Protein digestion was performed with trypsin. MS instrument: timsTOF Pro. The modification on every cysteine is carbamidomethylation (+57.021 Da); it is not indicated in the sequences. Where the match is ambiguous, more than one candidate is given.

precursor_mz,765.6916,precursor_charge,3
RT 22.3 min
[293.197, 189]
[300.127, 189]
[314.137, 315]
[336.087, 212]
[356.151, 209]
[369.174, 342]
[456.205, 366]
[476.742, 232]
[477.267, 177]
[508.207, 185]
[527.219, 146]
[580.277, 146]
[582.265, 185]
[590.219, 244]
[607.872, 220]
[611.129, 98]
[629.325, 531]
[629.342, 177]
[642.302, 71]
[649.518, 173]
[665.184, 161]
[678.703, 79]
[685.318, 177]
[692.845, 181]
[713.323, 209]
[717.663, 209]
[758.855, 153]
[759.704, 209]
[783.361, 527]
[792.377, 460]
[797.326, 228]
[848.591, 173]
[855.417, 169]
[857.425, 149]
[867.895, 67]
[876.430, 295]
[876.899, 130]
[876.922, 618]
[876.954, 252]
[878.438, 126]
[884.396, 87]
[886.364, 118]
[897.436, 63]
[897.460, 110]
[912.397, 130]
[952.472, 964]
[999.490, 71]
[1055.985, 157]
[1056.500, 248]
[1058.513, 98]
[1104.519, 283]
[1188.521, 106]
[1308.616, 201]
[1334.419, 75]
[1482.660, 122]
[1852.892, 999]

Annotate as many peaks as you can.
629.325 (y5); 855.417 (y7); 952.472 (y8); 476.742 (y8^2); 792.377 (y14^2); 876.430 (y16^2); 1852.892 (y17); 1055.985 (y19^2); 1104.519 (y20^2); 314.137 (b3); 783.361 (b8); 912.397 (b9); 884.396 (a9); 759.704 (p-H2O^3); 369.174 (internal PAAE); 456.205 (internal PAAES)

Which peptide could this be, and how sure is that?
* SPEETPAAESSEKPPEPEQQK [very strong]

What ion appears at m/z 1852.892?
You are looking at y17 at m/z 1852.892, which corresponds to the last 17 residues (TPAAESSEKPPEPEQQK), charge 1+.

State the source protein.
Uncharacterized protein LOC109057191 isoform X1 (LOC109057191, A0A9Q9ZWK9, Cyprinus carpio), residues 179 to 199; number of other genes with the same peptide: 7.

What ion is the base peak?
At m/z 1852.892: y17, corresponding to the last 17 residues (TPAAESSEKPPEPEQQK), charge 1+.

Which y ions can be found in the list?
y5, y7, y8, y14, y16, y17, y19 and y20.